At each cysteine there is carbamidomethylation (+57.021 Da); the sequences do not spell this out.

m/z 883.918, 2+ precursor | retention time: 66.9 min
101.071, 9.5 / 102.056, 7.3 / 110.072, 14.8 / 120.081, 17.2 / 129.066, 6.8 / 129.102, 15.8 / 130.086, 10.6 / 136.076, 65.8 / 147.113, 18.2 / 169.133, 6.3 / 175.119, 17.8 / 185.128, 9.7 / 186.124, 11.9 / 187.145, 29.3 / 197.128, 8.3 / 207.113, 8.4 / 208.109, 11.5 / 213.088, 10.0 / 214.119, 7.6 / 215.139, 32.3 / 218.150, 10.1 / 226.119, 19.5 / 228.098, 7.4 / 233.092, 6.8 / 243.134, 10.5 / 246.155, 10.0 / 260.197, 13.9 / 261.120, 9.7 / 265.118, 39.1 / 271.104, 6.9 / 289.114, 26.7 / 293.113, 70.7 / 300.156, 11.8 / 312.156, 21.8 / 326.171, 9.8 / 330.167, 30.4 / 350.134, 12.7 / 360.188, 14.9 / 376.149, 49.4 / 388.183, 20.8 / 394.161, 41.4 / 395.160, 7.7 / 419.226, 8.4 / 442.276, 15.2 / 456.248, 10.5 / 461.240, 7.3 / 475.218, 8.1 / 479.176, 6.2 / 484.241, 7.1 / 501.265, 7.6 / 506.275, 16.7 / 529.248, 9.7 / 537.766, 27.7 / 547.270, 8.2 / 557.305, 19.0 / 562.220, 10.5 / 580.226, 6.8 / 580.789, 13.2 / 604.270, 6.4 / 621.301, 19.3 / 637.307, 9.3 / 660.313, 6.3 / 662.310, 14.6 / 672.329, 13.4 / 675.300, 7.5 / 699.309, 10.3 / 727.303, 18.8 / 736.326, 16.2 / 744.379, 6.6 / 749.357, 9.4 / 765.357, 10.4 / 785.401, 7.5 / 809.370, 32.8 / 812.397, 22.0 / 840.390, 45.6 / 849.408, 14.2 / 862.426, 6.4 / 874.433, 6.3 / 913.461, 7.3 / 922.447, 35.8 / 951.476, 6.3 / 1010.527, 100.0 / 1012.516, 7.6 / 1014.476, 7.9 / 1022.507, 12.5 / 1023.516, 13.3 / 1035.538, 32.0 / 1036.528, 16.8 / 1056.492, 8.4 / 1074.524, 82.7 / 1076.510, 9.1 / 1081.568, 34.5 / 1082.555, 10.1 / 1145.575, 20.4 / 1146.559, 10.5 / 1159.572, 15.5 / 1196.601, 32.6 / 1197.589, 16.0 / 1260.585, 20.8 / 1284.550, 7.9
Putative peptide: YETIDAPQIDDLM[Oxidation]AR [confident]
Modified residues: oxidation on M13
Molecular formula: C75H119N19O28S
Theoretical neutral mass: 1765.8193 Da
Share of listed intensity explained: 46%
Bonds covered: 11 of 14
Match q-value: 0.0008
Neutral mass: 1765.821 Da
Labelled peaks: [(101.071, "imm. Q"), (102.056, "imm. E"), (136.076, "imm. Y"), (175.119, "y1"), (246.155, "y2"), (265.118, "a2"), (293.113, "b2"), (300.156, "int. IDA"), (312.156, "int. TID-H2O"), (330.167, "int. TID"), (376.149, "b3-H2O"), (394.161, "b3"), (442.276, "y4-CH4SO"), (506.275, "y4"), (529.248, "y9-NH3++"), (537.766, "y9++"), (557.305, "y5-CH4SO"), (621.301, "y5"), (672.329, "y6-CH4SO"), (675.300, "b6-H2O"), (736.326, "y6"), (849.408, "y7"), (1010.527, "y9-CH4SO"), (1014.476, "b9-NH3"), (1074.524, "y9"), (1081.568, "y10-CH4SO"), (1145.575, "y10"), (1260.585, "y11")]

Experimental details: Digestion of the proteins employed trypsin. Fragment spectra were generated by HCD and measured on Q Exactive HF.